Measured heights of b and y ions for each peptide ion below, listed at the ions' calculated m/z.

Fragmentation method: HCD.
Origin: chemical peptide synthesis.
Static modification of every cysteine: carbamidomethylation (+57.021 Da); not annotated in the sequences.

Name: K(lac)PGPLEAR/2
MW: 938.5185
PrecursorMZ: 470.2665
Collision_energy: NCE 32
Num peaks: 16
175.119 78 y1
246.156 31 y2
293.171 18 y5(2+)
298.176 27 b2
321.682 7 y6(2+)
347.692 5 b6(2+)
355.198 54 b3
370.208 82 y7(2+)
375.199 7 y3
488.283 3 y4
565.334 3 b5
585.336 16 y5
642.357 87 y6
694.377 27 b6
739.410 100 y7
765.414 1 b7

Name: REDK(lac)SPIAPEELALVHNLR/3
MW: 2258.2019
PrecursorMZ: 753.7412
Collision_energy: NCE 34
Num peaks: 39
175.119 29 y1
270.156 5 y4(2+)
288.203 16 y2
301.151 3 b4(2+)
319.690 3 y5(2+)
344.667 8 b5(2+)
376.232 2 y6(2+)
393.193 20 b6(2+)
401.178 13 b3
402.246 15 y3
411.751 5 y7(2+)
449.735 4 b7(2+)
485.254 4 b8(2+)
533.780 2 b9(2+)
539.305 47 y4
597.336 3 y10(2+)
601.294 7 b4
638.373 39 y5
645.862 16 y11(2+)
662.823 4 b11(2+)
681.380 4 y12(2+)
688.326 61 b5
751.457 43 y6
754.883 3 b13(2+)
785.379 3 b6
822.494 60 y7
898.463 41 b7
935.578 25 y8
969.500 100 b8
987.536 25 y17(2+)
1064.621 22 y9
1193.664 15 y10
1195.595 6 b10
1290.716 52 y11
1324.638 16 b11
1361.754 17 y12
1437.722 2 b12
1474.838 2 y13
1508.759 4 b13

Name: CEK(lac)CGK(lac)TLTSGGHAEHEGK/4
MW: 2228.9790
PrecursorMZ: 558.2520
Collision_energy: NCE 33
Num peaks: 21
147.113 23 y1
204.134 26 y2
333.177 9 y3
404.191 6 y7(2+)
432.702 6 y8(2+)
461.212 17 y9(2+)
470.236 27 y4
504.728 45 y10(2+)
555.252 100 y11(2+)
599.278 8 y5
611.794 32 y12(2+)
662.318 38 y13(2+)
670.315 19 y6
676.291 2 b17(3+)
807.374 7 y7
864.396 5 y8
921.417 14 y9
1008.449 20 y10
1042.444 4 b18(2+)
1109.497 20 y11
1222.581 2 y12

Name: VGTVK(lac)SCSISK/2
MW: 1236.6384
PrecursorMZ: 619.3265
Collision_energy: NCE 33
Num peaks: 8
147.113 100 y1
157.097 18 b2
234.145 33 y2
258.145 51 b3
347.229 7 y3
434.261 15 y4
804.392 6 b7
1138.577 13 y10

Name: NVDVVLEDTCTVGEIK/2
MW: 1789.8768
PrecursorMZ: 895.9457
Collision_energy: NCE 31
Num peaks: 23
147.113 23 y1
214.119 69 b2
260.197 27 y2
329.146 100 b3
389.239 11 y3
428.214 68 b4
446.261 35 y4
527.282 11 b5
545.329 7 y5
632.808 4 y11(2+)
640.366 3 b6
646.377 11 y6
769.409 1 b7
806.408 22 y7
907.455 11 y8
985.484 3 b9
1022.482 19 y9
1151.525 31 y10
1264.609 56 y11
1363.677 30 y12
1402.652 1 b13
1462.746 4 y13
1577.773 9 y14

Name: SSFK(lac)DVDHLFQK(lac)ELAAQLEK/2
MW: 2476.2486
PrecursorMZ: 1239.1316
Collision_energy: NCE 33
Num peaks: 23
147.113 63 y1
276.155 53 y2
389.239 91 y3
517.298 47 y4
522.256 16 b4
588.335 75 y5
637.283 34 b5
659.372 52 y6
736.351 24 b6
772.456 23 y7
788.886 93 b12(2+)
851.378 20 b7
853.407 82 b13(2+)
901.499 29 y8
988.437 92 b8
1101.521 92 b9
1248.589 100 b10
1376.648 96 b11
1576.764 32 b12
1626.885 35 y13
1705.807 59 b13
1818.891 40 b14
1889.928 41 b15

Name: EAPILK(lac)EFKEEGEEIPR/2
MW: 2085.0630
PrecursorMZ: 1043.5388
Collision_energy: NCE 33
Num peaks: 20
175.119 48 y1
201.087 22 b2
272.172 55 y2
298.140 37 b3
385.256 26 y3
411.224 33 b4
514.298 16 y4
524.308 16 b5
700.362 45 y6
724.424 19 b6
829.405 36 y7
838.430 39 y13(2+)
943.499 93 y15(2+)
958.448 64 y8
979.017 18 y16(2+)
1086.543 66 y9
1233.611 97 y10
1362.654 96 y11
1562.770 100 y12
1675.854 42 y13

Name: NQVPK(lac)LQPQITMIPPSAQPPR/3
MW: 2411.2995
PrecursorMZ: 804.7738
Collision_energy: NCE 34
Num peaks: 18
175.119 15 y1
243.109 23 b2
342.177 21 b3
369.224 5 y3
376.706 6 y7(2+)
425.233 31 y8(2+)
568.320 2 y5
639.346 2 b5
655.352 4 y6
752.405 14 y7
849.458 100 y8
880.489 18 b7
962.542 12 y9
1093.582 6 y10
1105.600 2 b9
1194.630 7 y11
1307.714 2 y12
1532.825 4 y14

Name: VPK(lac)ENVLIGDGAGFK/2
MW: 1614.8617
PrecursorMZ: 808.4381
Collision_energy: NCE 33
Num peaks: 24
147.113 27 y1
197.128 16 b2
294.181 11 y2
351.203 22 y3
397.245 34 b3
422.240 7 y4
479.261 52 y5
526.287 16 b4
594.288 11 y6
640.330 37 b5
651.310 84 y7
710.378 4 y13(2+)
739.398 13 b6
758.904 100 y14(2+)
764.394 52 y8
852.483 10 b7
877.478 71 y9
965.567 4 b8
976.546 24 y10
1090.589 37 y11
1137.615 4 b10
1219.632 61 y12
1419.748 32 y13
1516.801 5 y14

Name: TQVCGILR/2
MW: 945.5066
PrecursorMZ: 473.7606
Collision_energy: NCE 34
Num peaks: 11
175.119 32 y1
230.114 53 b2
288.203 9 y2
309.673 4 y5(2+)
329.182 5 b3
359.207 1 y6(2+)
401.287 3 y3
458.309 28 y4
618.339 67 y5
717.408 100 y6
845.466 4 y7